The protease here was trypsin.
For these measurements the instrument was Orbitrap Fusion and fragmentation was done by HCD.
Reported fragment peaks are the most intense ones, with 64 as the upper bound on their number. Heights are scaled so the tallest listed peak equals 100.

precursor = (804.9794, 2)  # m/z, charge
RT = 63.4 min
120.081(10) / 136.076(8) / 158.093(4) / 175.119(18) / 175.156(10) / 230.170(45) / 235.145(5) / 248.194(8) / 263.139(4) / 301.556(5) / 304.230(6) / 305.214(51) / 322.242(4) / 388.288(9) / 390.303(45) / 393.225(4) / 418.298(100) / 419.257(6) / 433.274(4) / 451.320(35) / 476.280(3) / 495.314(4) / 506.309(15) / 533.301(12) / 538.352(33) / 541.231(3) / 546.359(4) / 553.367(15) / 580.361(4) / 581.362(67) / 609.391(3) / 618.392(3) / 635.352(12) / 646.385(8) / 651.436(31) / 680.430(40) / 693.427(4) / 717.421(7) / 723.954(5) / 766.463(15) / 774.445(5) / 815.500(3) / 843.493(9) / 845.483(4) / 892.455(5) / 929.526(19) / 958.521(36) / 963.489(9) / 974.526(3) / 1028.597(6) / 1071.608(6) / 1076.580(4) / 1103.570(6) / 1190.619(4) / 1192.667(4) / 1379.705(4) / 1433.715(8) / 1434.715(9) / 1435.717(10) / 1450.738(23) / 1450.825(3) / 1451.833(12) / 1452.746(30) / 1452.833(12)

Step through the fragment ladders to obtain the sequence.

For the precursor at m/z 804.9794 in charge state 2+, the neutral mass is 1607.944 Da.

From the C-terminus, the y series, with water plus one proton (19.018) as its origin:
y1 451.320: +432.302 = K(+304.21)
y2 538.352: +87.032 = S
y3 651.436: +113.084 = L/I
y4 766.463: +115.027 = D
y5 929.526: +163.063 = Y
y6 1028.597: +99.071 = V
Subtract the last y ion from the whole peptide (MH+): 580.35 = a gap consistent with L/I + Y, after taking off the terminal +304.21

b ions in order from the N-terminus, measured from a proton (1.007):
b1 418.298: +417.291 = L/I with the terminal +304.21
b2 581.362: +163.064 = Y
b3 680.430: +99.068 = V
b4 843.493: +163.063 = Y
b5 958.521: +115.028 = D
b6 1071.608: +113.087 = L/I
Delta (MH+ - H2O - last b): 519.33 = a gap consistent with K(+304.21) + S

With a calculated mass of 1607.942 Da, (tmtpro)-LYVYDLSK(tmtpro) is the matched peptide. Note that the steps do not separate L from I.

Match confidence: 0.99
Fragment assignments: 451.320 (y1); 538.352 (y2); 651.436 (y3); 766.463 (y4); 929.526 (y5); 1028.597 (y6); 418.298 (b1); 581.362 (b2); 680.430 (b3); 843.493 (b4); 958.521 (b5); 1071.608 (b6); 390.303 (a1); 553.367 (a2); 815.500 (a4); 235.145 (YV-CO internal); 263.139 (YV internal); 541.231 (YVYD internal); 136.076 (imm(Y)); 305.214 (whole tag)
Likely also present: (tmtpro)-NNLAGAEELFAR, 2+, precursor 804.94. Ions: 175.119 (y1); 393.225 (y3); 506.309 (y4); 533.301 (b2); 635.352 (y5); 646.385 (b3); 717.421 (b4); 774.445 (b5); 845.483 (b6); 892.455 (y8); 963.489 (y9); 974.526 (b7); 1076.580 (y10); 1103.570 (b8); 1190.619 (y11)